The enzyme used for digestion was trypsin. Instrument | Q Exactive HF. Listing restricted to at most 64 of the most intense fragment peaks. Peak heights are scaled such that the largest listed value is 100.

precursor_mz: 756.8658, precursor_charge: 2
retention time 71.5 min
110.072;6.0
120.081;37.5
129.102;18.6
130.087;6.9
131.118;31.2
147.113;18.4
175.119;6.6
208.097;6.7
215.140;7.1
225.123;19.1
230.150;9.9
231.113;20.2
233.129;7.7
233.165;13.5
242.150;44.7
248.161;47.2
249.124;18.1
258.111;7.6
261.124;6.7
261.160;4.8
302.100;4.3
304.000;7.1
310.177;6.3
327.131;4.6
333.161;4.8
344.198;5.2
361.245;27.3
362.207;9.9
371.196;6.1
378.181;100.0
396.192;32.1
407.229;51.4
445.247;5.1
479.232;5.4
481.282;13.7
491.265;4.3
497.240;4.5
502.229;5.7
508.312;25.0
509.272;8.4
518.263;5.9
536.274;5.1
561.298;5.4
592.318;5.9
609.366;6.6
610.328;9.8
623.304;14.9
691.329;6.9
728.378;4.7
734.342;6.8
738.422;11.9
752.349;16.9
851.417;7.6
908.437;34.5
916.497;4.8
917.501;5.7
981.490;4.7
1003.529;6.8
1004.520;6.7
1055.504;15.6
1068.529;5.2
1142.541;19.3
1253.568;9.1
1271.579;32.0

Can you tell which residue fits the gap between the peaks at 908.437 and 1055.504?
The peaks are 147.067 apart, matching phenylalanine (F) with residue mass 147.068.

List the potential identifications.
LQESFGVESEPYK (confidence 0.99)

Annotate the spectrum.
y3 407.23 | b2 242.15 | immonium F 120.08 | y8 908.44 | y11 1271.58 | y10 1142.54 | b2-NH3 225.12 | y1-H2O 129.10 | y1 147.11 | y6 752.35 | y9 1055.50 | y5 623.30 | y11-H2O 1253.57 | y7 851.42 | y1-NH3 130.09 | y6-H2O 734.34 | y2 310.18 | b3 371.20 | y4-H2O 518.26 | y4 536.27